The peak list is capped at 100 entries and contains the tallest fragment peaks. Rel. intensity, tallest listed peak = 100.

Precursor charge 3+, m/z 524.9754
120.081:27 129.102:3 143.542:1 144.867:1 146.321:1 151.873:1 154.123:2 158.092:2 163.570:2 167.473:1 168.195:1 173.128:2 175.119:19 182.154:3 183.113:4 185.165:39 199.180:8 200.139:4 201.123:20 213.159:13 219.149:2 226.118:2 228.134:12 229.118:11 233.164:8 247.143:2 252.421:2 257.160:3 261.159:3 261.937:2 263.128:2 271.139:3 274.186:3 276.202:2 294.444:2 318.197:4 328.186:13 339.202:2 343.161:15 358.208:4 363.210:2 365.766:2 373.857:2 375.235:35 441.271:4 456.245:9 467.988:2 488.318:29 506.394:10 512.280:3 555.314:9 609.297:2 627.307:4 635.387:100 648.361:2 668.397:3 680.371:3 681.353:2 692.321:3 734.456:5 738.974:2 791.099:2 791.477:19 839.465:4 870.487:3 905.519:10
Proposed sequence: VIDINLNGVFLTVR - 99%
Precursor mass error: +0.5 ppm
Intensity explained: 84%
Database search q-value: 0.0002
Precursor neutral mass: 1571.904 Da
Ion assignments: 120.081 = F immonium, 158.092 = y1-17, 173.128 = int. TV-28, 175.119 = y1, 183.113 = int. TV-18, 185.165 = a2, 200.139 = int. IN-28, 201.123 = int. TV, 213.159 = b2, 219.149 = int. VF-28, 228.134 = int. IN, 229.118 = int. ID, 233.164 = int. FL-28, 247.143 = int. VF, 257.160 = y2-17, 261.159 = int. FL, 271.139 = int. NGV, 274.186 = y2, 318.197 = y5^2, 328.186 = b3, 343.161 = int. DIN, 358.208 = y3-17, 375.235 = y3, 441.271 = b4, 456.245 = int. IDIN, 488.318 = y4, 555.314 = b5, 635.387 = y5, 668.397 = b6, 734.456 = y6, 791.477 = y7, 839.465 = b8, 905.519 = y8

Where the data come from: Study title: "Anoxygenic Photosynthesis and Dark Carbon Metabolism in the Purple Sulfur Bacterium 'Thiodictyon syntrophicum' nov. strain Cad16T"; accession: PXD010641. Source organism: Candidatus Thiodictyon syntrophicum str. Cad16. Recorded for this sample: strain: Cad16T; genome: GCA_002813775.1; material: cells from in situ dialysis bag culture; medium: autotrophic Pfennig's medium II; setting: Lake Cadagno chemocline, in situ. Protein cleavage by trypsin. Tandem mass spectra were obtained on Q Exactive by means of HCD fragmentation.